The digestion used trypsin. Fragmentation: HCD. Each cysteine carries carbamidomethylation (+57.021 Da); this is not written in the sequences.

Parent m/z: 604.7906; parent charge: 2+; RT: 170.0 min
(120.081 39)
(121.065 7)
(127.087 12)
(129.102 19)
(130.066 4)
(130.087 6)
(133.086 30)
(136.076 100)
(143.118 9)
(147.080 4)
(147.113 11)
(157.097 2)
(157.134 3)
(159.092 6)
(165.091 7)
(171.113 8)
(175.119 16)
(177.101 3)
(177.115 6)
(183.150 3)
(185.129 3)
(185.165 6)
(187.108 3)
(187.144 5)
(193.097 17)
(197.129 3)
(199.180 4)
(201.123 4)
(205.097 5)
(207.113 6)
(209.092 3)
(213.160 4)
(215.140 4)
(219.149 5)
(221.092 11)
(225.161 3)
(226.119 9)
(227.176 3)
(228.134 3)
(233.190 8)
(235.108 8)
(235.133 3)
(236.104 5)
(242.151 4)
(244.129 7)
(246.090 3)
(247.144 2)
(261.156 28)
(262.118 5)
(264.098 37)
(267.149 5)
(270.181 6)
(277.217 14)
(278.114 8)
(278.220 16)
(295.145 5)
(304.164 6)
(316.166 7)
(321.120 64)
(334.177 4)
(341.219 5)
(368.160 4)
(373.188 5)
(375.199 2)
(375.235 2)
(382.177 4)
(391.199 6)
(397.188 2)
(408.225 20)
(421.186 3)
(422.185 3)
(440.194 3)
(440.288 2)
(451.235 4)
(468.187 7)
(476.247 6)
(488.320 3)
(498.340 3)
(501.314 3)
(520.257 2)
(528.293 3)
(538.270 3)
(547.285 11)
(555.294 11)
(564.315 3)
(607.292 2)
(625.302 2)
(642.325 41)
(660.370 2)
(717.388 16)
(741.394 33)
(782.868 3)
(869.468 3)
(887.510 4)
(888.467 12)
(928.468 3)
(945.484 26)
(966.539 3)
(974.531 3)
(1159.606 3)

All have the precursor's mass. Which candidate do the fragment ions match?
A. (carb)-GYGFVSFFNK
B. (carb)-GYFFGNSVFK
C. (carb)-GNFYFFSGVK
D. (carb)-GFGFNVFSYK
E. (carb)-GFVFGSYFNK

Choice A ((carb)-GYGFVSFFNK). Matched fragment ions of the b and y series: 11 for A, 3 for B, 1 for C, 1 for D and 3 for E.

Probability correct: 0.99
Peak labels:
imm F: 120.081
y1-18: 129.102
y1-17: 130.087
imm Y: 136.076
y1: 147.113
internal GF-28: 177.101
internal VS: 187.108
internal YG-28: 193.097
internal GF: 205.097
internal SF-28: 207.113
internal FV-28: 219.149
internal YG: 221.092
internal SF: 235.108
a2: 236.104
y2-17: 244.129
b2-18: 246.090
internal FV: 247.144
y2: 261.156
internal FN: 262.118
b2: 264.098
internal FF-28: 267.149
internal FF: 295.145
internal GFV: 304.164
internal FVS-18: 316.166
b3: 321.120
internal FVS: 334.177
internal YGF: 368.160
internal SFF: 382.177
y3-17: 391.199
y3: 408.225
a4: 440.194
b4: 468.187
y4-17: 538.270
y4: 555.294
y5-17: 625.302
y5: 642.325
y6: 741.394
y7: 888.467
y8: 945.484